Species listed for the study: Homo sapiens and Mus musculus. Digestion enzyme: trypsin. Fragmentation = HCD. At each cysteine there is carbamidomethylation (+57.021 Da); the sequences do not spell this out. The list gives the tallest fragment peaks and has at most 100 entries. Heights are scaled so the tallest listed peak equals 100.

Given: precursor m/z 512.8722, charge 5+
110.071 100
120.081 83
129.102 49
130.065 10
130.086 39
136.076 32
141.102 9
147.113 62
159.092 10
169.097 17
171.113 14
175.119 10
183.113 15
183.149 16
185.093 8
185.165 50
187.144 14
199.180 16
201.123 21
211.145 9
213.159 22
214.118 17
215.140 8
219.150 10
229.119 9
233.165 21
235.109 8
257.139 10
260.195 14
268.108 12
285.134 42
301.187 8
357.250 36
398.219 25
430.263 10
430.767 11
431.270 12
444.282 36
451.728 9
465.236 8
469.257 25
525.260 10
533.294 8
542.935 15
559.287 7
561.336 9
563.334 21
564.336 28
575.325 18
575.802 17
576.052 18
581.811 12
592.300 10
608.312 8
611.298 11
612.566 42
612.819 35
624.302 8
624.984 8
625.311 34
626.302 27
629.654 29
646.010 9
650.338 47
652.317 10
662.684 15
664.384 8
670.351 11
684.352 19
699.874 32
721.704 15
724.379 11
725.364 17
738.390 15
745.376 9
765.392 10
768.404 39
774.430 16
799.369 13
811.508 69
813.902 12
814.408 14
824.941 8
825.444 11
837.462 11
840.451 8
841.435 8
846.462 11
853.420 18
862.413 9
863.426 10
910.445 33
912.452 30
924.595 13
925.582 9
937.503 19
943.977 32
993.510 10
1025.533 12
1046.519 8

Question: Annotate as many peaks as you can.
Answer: 147.113: y1 +K | 260.195: y2 +L | 357.250: y3 +P | 444.282: y4 +S | 575.325: y5 +M | 1046.519: y10 | 650.338: y12²⁺ +PR | 699.874: y13²⁺ +V | 768.404: y14²⁺ +H | 824.941: y15²⁺ +L | 721.704: y20³⁺ | 398.219: b3 +IFH | 912.452: b8 | 1025.533: b9 +L | 581.811: b10²⁺ +H | 943.977: b17²⁺ | 629.654: b17³⁺ | 993.510: b18²⁺ +V | 662.684: b18³⁺ | 129.102: y1-H2O | 130.086: y1-NH3 | 608.312: b5-H2O | 233.165: a2 | 110.071: immonium H | 120.081: immonium F | 825.444: y15²⁺ iso1

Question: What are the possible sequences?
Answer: IFHIDTNALHVPRDGAEVMSPLK
Match probability: 99%
Next best: n/a

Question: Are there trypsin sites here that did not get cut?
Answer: 1 missed: after R13.

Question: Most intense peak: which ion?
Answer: The identity of the m/z 110.071 peak is immonium H: the immonium ion of histidine.